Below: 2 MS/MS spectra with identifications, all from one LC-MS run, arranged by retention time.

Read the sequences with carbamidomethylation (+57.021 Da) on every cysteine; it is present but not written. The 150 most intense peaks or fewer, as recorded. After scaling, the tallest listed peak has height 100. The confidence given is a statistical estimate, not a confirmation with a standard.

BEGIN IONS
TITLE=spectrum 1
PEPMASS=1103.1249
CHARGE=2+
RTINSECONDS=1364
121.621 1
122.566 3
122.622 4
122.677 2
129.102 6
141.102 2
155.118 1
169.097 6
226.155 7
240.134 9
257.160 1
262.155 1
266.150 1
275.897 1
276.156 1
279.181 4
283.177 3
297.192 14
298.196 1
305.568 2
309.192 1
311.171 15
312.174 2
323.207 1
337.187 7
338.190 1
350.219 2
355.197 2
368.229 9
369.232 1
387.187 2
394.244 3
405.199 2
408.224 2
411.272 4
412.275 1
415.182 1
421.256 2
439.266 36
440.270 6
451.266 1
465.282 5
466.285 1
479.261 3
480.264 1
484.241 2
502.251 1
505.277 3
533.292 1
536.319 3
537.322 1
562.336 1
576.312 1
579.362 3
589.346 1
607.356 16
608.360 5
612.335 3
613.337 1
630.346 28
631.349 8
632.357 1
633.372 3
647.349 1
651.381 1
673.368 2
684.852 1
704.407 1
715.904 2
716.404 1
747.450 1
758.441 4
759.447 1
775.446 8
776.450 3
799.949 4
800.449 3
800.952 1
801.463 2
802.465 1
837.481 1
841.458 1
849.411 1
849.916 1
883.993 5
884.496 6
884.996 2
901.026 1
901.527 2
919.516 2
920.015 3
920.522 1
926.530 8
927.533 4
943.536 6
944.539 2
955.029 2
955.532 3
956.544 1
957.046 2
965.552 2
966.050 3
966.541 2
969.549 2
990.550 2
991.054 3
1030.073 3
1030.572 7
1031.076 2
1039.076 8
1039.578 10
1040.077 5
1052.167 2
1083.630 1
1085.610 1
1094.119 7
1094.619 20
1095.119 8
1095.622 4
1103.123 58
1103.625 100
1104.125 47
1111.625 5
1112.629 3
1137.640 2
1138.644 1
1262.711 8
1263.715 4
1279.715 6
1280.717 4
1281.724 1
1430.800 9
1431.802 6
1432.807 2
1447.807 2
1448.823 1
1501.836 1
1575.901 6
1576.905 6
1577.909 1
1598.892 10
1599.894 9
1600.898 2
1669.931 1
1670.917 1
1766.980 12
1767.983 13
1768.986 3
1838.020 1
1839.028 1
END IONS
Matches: {"KPAAAPAPAPAPAPAPAKPKEEK": "99%"}
Matched intensity: 92%
Measured neutral mass: 2204.235 Da
Peak assignments: 129.102 -> y1-H2O+; 141.102 -> int(PA-CO); 169.097 -> int(PA); 226.155 -> b2+; 240.134 -> int(PAA); 266.150 -> int(PAP); 276.156 -> y2+; 279.181 -> b3-H2O+; 297.192 -> b3+; 298.196 -> b3+ M+1; 311.171 -> int(PAAA); 312.174 -> int(PAAA) M+1; 337.187 -> int(APAP); 338.190 -> int(APAP) M+1; 350.219 -> b4-H2O+; 355.197 -> int(PKE); 368.229 -> b4+; 369.232 -> b4+ M+1; 387.187 -> y3-H2O+; 394.244 -> int(PAKP); 405.199 -> y3+; 408.224 -> int(PAAAP); 411.272 -> a5+; 412.275 -> a5+ M+1; 421.256 -> b5-H2O+; 439.266 -> b5+; 440.270 -> b5+ M+1; 465.282 -> int(PAPAK); 466.285 -> int(PAPAK) M+1; 479.261 -> int(PAAAPA); 480.264 -> int(PAAAPA) M+1; 484.241 -> int(PKEE); 505.277 -> int(PAPAPA); 533.292 -> y4+; 536.319 -> b6+; 537.322 -> b6+ M+1; 562.336 -> int(PAPAKP); 579.362 -> a7+; 589.346 -> b7-H2O+; 607.356 -> b7+; 608.360 -> b7+ M+1; 612.335 -> y5-H2O+; 613.337 -> y5-H2O+ M+1; 630.346 -> y5+; 631.349 -> y5+ M+1; 632.357 -> y5+ M+2; 651.381 -> int(PAKPKE); 704.407 -> b8+; 715.904 -> y14++; 716.404 -> y14++ M+1; 747.450 -> a9+; 758.441 -> y6+; 759.447 -> y6+ M+1; 775.446 -> b9+; 776.450 -> b9+ M+1; 799.949 -> y16++; 800.449 -> y16++ M+1; 800.952 -> y16++ M+2; 883.993 -> y18++; 884.496 -> y18++ M+1; 884.996 -> y18++ M+2; 901.026 -> b20++; 901.527 -> b20++ M+1; 919.516 -> y19++; 920.015 -> y19++ M+1; 920.522 -> y19++ M+2; 926.530 -> y8+; 927.533 -> y8+ M+1; 943.536 -> b11+; 944.539 -> b11+ M+1; 955.029 -> y20++; 955.532 -> y20++ M+1; 965.552 -> b21++; 966.050 -> b21++ M+1; 990.550 -> y21++; 991.054 -> y21++ M+1; 1030.073 -> b22++; 1030.572 -> y22-NH3++; 1031.076 -> y22-NH3++ M+1; 1039.076 -> y22++; 1039.578 -> y22++ M+1; 1040.077 -> y22++ M+2; 1083.630 -> a13+; 1094.119 -> p-H2O++; 1094.619 -> y10+; 1095.622 -> y10+ M+1; 1103.123 -> p++; 1103.625 -> p++ M+1; 1104.125 -> p++ M+2; 1111.625 -> b13+; 1112.629 -> b13+ M+1; 1262.711 -> y12+; 1263.715 -> y12+ M+1; 1279.715 -> b15+; 1280.717 -> b15+ M+1; 1281.724 -> b15+ M+2; 1430.800 -> y14+; 1431.802 -> y14+ M+1; 1432.807 -> y14+ M+2; 1447.807 -> b17+; 1501.836 -> y15+; 1575.901 -> b18+; 1576.905 -> b18+ M+1; 1577.909 -> b18+ M+2; 1598.892 -> y16+; 1599.894 -> y16+ M+1; 1600.898 -> y16+ M+2; 1669.931 -> y17+; 1766.980 -> y18+; 1767.983 -> y18+ M+1; 1768.986 -> y18+ M+2; 1838.020 -> y19+; 1839.028 -> y19+ M+1

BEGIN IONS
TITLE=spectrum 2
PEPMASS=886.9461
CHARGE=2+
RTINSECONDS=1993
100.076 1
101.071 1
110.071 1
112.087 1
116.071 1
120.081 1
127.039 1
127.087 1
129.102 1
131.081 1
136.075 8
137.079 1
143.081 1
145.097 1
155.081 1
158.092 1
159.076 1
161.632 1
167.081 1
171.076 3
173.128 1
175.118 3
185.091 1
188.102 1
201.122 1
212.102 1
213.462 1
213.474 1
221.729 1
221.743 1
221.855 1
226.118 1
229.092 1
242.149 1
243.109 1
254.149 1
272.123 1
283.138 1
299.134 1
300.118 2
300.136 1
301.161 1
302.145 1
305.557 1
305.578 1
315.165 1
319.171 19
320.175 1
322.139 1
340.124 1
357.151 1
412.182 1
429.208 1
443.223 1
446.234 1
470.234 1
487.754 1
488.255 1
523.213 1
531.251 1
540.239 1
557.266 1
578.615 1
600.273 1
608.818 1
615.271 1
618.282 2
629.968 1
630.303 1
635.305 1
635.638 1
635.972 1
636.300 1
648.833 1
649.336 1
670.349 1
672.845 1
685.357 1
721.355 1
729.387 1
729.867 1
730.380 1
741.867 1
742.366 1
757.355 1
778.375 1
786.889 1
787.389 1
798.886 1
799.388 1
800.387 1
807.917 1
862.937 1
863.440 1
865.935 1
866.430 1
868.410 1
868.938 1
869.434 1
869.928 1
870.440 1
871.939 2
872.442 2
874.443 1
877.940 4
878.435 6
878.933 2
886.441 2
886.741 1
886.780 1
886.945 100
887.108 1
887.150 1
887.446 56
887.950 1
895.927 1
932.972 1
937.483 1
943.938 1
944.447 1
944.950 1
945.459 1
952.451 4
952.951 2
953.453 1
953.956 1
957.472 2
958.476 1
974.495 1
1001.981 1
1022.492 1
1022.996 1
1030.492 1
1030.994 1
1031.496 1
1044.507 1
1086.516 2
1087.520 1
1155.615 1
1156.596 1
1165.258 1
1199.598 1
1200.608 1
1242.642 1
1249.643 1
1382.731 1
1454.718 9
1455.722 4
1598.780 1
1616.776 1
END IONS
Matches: {"SLNNQIESIRSPDGSR": "99%"}
Matched intensity: 76%
Measured neutral mass: 1771.878 Da
Peak assignments: 101.071 -> immonium Q; 112.087 -> immonium R-NH3; 158.092 -> y1-NH3+; 167.081 -> int(SP-H2O); 173.128 -> a2+; 175.118 -> y1+; 185.091 -> int(SP); 201.122 -> b2+; 229.092 -> int(NN); 242.149 -> int(QI); 243.109 -> int(NQ); 300.118 -> int(SPD); 301.161 -> y3-H2O+; 302.145 -> y3-NH3+; 315.165 -> b3+; 319.171 -> y3+; 320.175 -> y3+ M+1; 357.151 -> int(NNQ); 412.182 -> b4-NH3+; 429.208 -> b4+; 470.234 -> int(LNNQ); 487.754 -> y9++; 488.255 -> y9++ M+1; 531.251 -> y5+; 540.239 -> b5-NH3+; 557.266 -> b5+; 600.273 -> y6-H2O+; 608.818 -> y11++; 618.282 -> y6+; 670.349 -> b6+; 672.845 -> y12++; 721.355 -> y13-NH3++; 729.867 -> y13++; 757.355 -> y7-NH3+; 778.375 -> y14-NH3++; 786.889 -> y14++; 787.389 -> y14++ M+1; 868.410 -> b8-H2O+; 877.940 -> p-H2O++; 878.435 -> p-NH3++; 878.933 -> p-NH3++ M+1; 886.945 -> p++; 887.446 -> p++ M+1; 887.950 -> p++ M+2; 957.472 -> y9-NH3+; 958.476 -> y9-NH3+ M+1; 974.495 -> y9+; 1086.516 -> y10-NH3+; 1087.520 -> y10-NH3+ M+1; 1155.615 -> b10+; 1199.598 -> y11-NH3+; 1200.608 -> y11-NH3+ M+1; 1242.642 -> b11+; 1454.718 -> b13+; 1455.722 -> b13+ M+1; 1598.780 -> b15+

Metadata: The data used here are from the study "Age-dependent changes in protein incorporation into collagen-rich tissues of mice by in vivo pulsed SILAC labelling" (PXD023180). Material from Mus musculus was analysed. Bone/cartilage: DTT/IAA, 4 M GuHCl, trypsin; plasma and cryomilled skin: urea/SDS extraction, methanol/chloroform precipitation, trypsin; C18 SPE. Nano-LC (50 cm EASY-Spray, 60 min gradient) on Orbitrap Fusion Lumos or Q Exactive HF. Sample details: treatment: pulsed SILAC heavy lysine diet. The protease here was trypsin. The technique used to fragment the peptides was HCD.